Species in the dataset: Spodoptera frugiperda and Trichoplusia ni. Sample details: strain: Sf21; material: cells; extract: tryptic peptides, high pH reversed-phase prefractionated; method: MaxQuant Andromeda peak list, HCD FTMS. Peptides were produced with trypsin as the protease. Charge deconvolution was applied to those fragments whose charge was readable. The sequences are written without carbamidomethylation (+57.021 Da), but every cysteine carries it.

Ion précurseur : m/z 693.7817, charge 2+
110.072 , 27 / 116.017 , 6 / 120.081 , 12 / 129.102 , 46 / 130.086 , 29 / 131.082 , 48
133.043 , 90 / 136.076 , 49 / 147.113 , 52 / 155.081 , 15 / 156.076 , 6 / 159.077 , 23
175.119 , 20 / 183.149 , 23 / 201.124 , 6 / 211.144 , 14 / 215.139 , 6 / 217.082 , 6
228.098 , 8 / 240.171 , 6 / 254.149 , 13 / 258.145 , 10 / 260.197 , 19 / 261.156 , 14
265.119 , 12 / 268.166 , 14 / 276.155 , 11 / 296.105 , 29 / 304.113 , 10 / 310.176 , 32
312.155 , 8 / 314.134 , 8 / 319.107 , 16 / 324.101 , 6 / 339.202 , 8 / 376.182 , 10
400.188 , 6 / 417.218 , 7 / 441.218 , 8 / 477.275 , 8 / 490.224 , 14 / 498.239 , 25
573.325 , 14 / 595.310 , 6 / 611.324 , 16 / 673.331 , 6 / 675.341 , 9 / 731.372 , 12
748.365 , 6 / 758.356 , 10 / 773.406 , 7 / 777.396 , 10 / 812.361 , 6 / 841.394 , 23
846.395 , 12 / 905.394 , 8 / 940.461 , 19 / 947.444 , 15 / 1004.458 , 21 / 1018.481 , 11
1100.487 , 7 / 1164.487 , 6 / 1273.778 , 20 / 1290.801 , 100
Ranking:
1) SACYM(ox)M(ox)LGMYK, probability 99%
Mods: oxidation on M5 and oxidation on M6 | Chemical formula: C58H91N13O18S4 | Calculated mass: 1385.5488 Da | Precursor error: +0.0 ppm | Explained intensity: 45% | Cleavages seen: 9 of 10 | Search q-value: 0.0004 | Neutral mass: 1385.549 Da | Order not fixed by the main ion series: S1-A2
Matched peaks: 129.102 -> y1-H2O; 130.086 -> y1-NH3; 131.082 -> a2; 133.043 -> immonium C(cam); 136.076 -> immonium Y; 147.113 -> y1; 159.077 -> b2; 310.176 -> y2; 319.107 -> b3; 441.218 -> y3; 498.239 -> y4; 611.324 -> y5; 758.356 -> y6; 841.394 -> y7-CH4SO; 905.394 -> y7; 1004.458 -> y8-CH4SO; 1164.487 -> y9-CH4SO